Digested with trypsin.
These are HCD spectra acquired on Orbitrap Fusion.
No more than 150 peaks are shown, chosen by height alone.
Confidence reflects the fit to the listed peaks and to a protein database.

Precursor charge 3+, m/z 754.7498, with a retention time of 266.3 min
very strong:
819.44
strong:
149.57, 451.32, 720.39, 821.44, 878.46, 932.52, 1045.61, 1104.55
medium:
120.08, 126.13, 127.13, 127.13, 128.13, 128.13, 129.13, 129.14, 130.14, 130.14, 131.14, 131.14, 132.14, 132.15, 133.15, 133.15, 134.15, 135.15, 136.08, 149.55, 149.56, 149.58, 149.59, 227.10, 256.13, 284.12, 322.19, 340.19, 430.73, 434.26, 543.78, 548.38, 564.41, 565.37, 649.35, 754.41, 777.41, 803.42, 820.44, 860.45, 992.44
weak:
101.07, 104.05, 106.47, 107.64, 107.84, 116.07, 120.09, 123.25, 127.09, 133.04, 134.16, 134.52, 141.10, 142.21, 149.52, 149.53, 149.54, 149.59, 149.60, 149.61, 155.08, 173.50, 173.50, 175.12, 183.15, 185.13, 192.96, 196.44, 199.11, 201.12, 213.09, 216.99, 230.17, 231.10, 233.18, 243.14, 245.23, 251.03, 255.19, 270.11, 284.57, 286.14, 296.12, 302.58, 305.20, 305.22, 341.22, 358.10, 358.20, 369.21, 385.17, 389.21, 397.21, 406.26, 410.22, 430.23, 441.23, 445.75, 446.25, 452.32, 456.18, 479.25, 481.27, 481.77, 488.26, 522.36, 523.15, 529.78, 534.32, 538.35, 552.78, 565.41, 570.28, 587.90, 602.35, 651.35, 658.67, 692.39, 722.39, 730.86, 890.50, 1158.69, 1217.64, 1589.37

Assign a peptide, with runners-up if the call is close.
[TMTpro]-TQDATGPELILPASIEFR, confident, 99%

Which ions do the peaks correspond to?
Imm-Q (101.07), Imm-F (120.08), reporter (126.13), reporter (127.13), reporter (127.13), reporter (128.13), reporter (128.13), reporter (129.13), reporter (129.14), reporter (130.14), reporter (130.14), reporter (131.14), reporter (131.14), reporter (132.14), reporter (132.15), reporter (133.15), reporter (133.15), reporter (134.15), reporter (134.16), reporter (135.15), y1 (175.12), TGP internal (256.13), GPE internal (284.12), whole tag (305.22), y2 (322.19), PEL internal (340.19), LPAS internal (369.21), TGPE internal (385.17), GPEL internal (397.21), b1 (406.26), y7^2 (410.22), b2 (534.32), b3 (649.35), y5 (651.35), a4 (692.39), b4 (720.39), y6 (722.39), b5-H2O (803.42), y7 (819.44), y7 M+1 (820.44), b5 (821.44), b6-H2O (860.45), b6 (878.46), y8 (932.52), y9 (1045.61), b8 (1104.55), y10 (1158.69), b9 (1217.64)

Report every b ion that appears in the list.
b1, b2, b3, b4, b5, b6, b8 and b9.

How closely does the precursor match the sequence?
Calculation gives m/z 754.7482, hence an error of +2.1 ppm.